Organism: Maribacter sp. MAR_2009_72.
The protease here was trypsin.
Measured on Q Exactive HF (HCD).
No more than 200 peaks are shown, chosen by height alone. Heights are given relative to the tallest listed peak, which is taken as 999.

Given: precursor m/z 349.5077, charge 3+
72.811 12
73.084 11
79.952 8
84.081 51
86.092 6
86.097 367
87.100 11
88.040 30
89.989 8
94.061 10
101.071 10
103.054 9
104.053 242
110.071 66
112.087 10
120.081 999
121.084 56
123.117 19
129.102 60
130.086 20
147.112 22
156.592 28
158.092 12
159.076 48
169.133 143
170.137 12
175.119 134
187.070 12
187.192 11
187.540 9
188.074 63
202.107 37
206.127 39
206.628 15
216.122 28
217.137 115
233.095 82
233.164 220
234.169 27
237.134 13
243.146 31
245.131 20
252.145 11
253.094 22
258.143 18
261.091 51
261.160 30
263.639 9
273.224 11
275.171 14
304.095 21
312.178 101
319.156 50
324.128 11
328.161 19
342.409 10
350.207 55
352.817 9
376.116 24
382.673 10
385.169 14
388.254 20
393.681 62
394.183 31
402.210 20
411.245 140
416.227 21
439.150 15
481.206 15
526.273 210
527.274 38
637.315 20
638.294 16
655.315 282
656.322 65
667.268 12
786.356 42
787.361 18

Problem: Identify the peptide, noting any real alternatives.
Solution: FLMEDVHR
Estimated probability: 99%

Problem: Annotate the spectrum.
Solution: {"86.097": "Imm-L/I", "87.100": "Imm-L/I isotope", "88.040": "Imm-D", "104.053": "Imm-M", "110.071": "Imm-H", "112.087": "Imm-R-NH3", "120.081": "Imm-F", "121.084": "Imm-F isotope", "156.592": "y2(2+)", "158.092": "y1-NH3", "175.119": "y1", "206.127": "y3(2+)", "206.628": "y3(2+) isotope", "217.137": "int LM-CO", "233.095": "int ME-CO", "233.164": "a2", "234.169": "a2 isotope", "237.134": "int VH", "243.146": "b2-H2O", "245.131": "int LM", "261.091": "int ME", "261.160": "b2", "263.639": "y4(2+)", "312.178": "y2", "319.156": "y5-H2O(2+)", "328.161": "y5(2+)", "376.116": "int MED", "385.169": "y6-NH3(2+)", "393.681": "y6(2+)", "394.183": "y6(2+) isotope", "411.245": "y3", "481.206": "int EDVH", "526.273": "y4", "527.274": "y4 isotope", "638.294": "y5-NH3", "655.315": "y5", "656.322": "y5 isotope", "786.356": "y6", "787.361": "y6 isotope"}

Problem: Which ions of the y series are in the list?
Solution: y1, y2, y3, y4, y5 and y6.

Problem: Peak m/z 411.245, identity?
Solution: The ion observed at m/z 411.245 is y3. It represents the last 3 residues (VHR), charge 1+.

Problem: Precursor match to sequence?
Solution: Taking 349.5078 as the calculated m/z, the error equals -0.2 ppm.

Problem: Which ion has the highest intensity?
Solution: The annotation at m/z 120.081 is Imm-F, which stands for the immonium ion of phenylalanine.